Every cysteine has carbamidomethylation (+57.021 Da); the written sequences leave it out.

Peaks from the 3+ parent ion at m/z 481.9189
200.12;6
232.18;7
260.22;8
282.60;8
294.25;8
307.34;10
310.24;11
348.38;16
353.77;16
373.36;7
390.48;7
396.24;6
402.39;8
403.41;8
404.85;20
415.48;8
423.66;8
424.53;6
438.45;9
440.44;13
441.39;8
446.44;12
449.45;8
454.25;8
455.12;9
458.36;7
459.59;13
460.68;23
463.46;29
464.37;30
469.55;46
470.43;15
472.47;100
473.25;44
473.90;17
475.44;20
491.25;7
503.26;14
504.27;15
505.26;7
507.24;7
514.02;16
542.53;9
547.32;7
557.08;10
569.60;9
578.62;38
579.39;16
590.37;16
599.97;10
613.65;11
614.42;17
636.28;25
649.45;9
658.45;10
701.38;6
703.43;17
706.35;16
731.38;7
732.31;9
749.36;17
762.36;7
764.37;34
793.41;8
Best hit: KLHNAMLENVM(ox)K (high)
Modifications: oxidation on M11; Elemental formula: C61H106N18O18S2; Calculated monoisotopic mass: 1442.7374 Da; Cleavages seen: 5 of 11; Neutral mass: 1442.735 Da; Order taken from the database: L2-M6, N9-V10, M11-K12
Fragment ions: 294.25: y2, 507.24: y4, 636.28: y5, 749.36: y6, 658.45: y11 2+, 348.38: b6 2+, 404.85: b7 2+, 469.55: b8 2+, 731.38: y6-H2O, 547.32: b5-NH3, 649.45: b11 2+ or y11-H2O 2+

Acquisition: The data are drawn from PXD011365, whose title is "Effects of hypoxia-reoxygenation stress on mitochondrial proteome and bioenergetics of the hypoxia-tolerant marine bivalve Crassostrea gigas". Sample species: Magallana gigas. Proteins were subjected to digestion with trypsin. Fragment masses are of low resolution, good to about 0.5 m/z.